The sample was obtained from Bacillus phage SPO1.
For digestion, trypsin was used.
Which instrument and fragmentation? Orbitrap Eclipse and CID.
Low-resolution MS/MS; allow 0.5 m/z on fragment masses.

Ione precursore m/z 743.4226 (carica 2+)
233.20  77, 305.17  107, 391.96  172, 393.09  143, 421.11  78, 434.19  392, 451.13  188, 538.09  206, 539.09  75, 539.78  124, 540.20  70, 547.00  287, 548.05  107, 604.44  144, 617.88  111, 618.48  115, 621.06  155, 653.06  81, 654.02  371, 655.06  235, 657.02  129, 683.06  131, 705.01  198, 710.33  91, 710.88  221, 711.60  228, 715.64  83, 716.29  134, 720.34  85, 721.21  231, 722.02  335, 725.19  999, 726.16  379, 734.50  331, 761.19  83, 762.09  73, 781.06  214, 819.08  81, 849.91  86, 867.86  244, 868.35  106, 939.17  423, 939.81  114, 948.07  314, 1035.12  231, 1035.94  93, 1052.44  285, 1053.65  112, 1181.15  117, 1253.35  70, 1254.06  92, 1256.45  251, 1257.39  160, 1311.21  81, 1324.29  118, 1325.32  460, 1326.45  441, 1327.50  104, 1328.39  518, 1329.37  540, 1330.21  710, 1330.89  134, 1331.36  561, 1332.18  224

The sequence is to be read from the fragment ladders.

Precursor (2+) at m/z 743.4226: neutral mass 1484.831 Da.

The y series is read from the C-terminus and starts from water plus a proton (19.018):
y1 451.13: +432.11 = K(+304.21)
y2 538.09: +86.96 = S
y 781.06: +242.97 = a gap that fits D + Q, or E + N, or G + W, or R + S (order open)
y 868.35: +87.29 = S
y 939.17: +70.82 = A
y 1052.44: +113.27 = L/I
Subtracting the last y ion from MH+: 433.40 = E with the terminal +304.21

Start at 1.007 (a proton) and follow the b series from the N-terminus:
b2 547.00: +545.99 = a gap that fits E + L/I, or N + Q, after taking off the terminal +304.21 (order open)
b3 617.88: +70.88 = A
b4 705.01: +87.13 = S
b 819.08: +114.07 = a mass that would fit N, or G + G
b 948.07: +128.99 = E
b 1035.12: +87.05 = S
Last b -> MH+ - H2O (whole peptide): 432.71 = K(+304.21)

From these steps alone: (tmtpro)-ELAS<gap 114.07>ESK(tmtpro). L stands for leucine or isoleucine, which have the same mass.

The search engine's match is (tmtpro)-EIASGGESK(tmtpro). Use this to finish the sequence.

The gap of 114.07 is GG, calculated 114.043.
Total: 1484.833 Da calculated, 1484.831 Da from the precursor.

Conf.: 99%
Assignments:
* 451.13 = y1
* 538.09 = y2
* 539.09 = y2 iso1
* 547.00 = b2
* 548.05 = b2 iso1
* 617.88 = b3
* 705.01 = b4
* 734.50 = precursor-H2O++
* 781.06 = y5
* 819.08 = b6
* 868.35 = y6
* 939.17 = y7
* 948.07 = b7
* 1035.12 = b8
* 1035.94 = b8 iso1
* 1052.44 = y8